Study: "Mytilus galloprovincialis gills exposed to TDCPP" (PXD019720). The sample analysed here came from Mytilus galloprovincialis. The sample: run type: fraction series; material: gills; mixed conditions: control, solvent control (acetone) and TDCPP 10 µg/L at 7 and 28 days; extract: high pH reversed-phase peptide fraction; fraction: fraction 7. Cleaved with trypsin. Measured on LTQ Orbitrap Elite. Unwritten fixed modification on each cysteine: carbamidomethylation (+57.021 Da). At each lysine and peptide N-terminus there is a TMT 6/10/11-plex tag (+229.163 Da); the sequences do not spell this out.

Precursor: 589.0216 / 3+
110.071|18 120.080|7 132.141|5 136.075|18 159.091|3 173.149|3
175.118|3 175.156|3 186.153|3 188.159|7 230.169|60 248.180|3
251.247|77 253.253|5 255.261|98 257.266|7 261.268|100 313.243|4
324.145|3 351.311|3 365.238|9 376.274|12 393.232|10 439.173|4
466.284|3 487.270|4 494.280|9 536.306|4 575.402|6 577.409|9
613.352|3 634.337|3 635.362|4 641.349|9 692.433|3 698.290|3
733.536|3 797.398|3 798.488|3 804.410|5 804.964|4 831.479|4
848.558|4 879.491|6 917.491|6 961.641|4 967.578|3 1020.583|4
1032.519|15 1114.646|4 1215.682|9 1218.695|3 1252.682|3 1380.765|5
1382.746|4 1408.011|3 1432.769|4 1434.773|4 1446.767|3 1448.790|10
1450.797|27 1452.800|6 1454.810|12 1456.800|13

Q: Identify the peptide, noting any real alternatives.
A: YTFYLDKK (confident, 99%)

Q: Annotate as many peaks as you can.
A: 120.080 is immonium F | 136.075 is immonium Y | 230.169 is cleaved tag | 365.238 is a1 | 376.274 is y1 | 393.232 is b1 | 466.284 is a2 | 494.280 is b2 | 613.352 is a3 | 641.349 is b3 | 733.536 is y2 | 804.410 is b4 | 848.558 is y3 | 917.491 is b5 | 961.641 is y4 | 1032.519 is b6